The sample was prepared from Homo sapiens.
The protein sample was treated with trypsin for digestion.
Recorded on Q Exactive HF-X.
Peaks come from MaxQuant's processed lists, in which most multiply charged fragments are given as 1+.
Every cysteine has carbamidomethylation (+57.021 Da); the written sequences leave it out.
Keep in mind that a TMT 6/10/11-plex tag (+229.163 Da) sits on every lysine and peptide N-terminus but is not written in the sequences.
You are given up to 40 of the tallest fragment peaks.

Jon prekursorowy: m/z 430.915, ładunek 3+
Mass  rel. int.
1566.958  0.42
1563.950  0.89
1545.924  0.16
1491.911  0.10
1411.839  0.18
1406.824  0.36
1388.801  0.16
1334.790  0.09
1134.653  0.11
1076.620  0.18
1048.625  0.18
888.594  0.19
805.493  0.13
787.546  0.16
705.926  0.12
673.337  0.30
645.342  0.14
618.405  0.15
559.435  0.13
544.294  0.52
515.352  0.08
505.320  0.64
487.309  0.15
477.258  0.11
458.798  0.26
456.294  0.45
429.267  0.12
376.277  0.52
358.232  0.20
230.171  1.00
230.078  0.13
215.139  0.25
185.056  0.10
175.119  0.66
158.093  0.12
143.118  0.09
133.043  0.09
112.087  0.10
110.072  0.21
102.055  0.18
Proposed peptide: QADEIEK
Confidence: very high, 99%
Molecular formula: C50[13C]8H97N11[15N]2O19
Calculated mass: 1289.7233 Da
Backbone bonds with an ion: 6 of 6
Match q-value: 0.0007
From protein: Actin-related protein 2/3 complex subunit 4 (ARPC4, P59998)
Fragment assignments:
m/z 102.055: imm(E)
m/z 230.171: cleaved tag
m/z 358.232: b1+
m/z 376.277: y1+
m/z 429.267: b2+
m/z 487.309: y2-H2O+
m/z 505.320: y2+
m/z 544.294: b3+
m/z 618.405: y3+
m/z 645.342: a4+
m/z 673.337: b4+